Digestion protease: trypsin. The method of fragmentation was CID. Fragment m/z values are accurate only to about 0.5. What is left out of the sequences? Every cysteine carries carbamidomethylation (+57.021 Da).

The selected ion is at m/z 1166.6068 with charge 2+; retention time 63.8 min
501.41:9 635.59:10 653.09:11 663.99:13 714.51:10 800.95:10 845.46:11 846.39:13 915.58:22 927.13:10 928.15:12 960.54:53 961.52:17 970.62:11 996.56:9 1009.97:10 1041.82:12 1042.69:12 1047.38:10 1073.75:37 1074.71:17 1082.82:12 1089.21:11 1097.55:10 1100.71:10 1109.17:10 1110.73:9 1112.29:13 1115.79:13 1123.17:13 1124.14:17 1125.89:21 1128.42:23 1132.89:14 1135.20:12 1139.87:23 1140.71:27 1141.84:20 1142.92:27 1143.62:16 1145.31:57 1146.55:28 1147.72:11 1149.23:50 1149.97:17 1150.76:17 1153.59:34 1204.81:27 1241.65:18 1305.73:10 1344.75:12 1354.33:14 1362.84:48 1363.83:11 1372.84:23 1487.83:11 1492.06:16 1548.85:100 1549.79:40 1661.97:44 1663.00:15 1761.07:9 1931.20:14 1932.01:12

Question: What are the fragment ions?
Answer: y5+ = 501.41, y7+ = 714.51, y8+ = 845.46, y9+ = 960.54, y9+ isotope = 961.52, b10+ = 970.62, y10+ = 1073.75, y10+ isotope = 1074.71, a12+ = 1100.71, b12-H2O+ = 1110.73, y22++ = 1123.17, y11+ = 1204.81, b13-H2O+ = 1241.65, y12+ = 1305.73, y13-H2O+ = 1344.75, y13+ = 1362.84, y13+ isotope = 1363.83, b14+ = 1372.84, b15+ = 1487.83, y15+ = 1548.85, y15+ isotope = 1549.79, y16+ = 1661.97, y16+ isotope = 1663.00, y17+ = 1761.07, b19+ = 1931.20, b19+ isotope = 1932.01

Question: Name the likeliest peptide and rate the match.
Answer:
- SINIGSVIGEGTMIDMNVVLGGR (confidence 99%)

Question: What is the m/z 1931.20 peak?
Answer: m/z 1931.20 is due to b19+, that is, the first 19 residues (SINIGSVIGEGTMIDMNVV), charge 1+.

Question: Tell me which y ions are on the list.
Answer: y5, y7, y8, y9, y10, y11, y12, y13, y15, y16, y17 and y22.

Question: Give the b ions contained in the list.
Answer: b10, b14, b15 and b19.

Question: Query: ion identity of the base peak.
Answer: You are looking at y15+ at m/z 1548.85, which corresponds to the last 15 residues (GEGTMIDMNVVLGGR), charge 1+.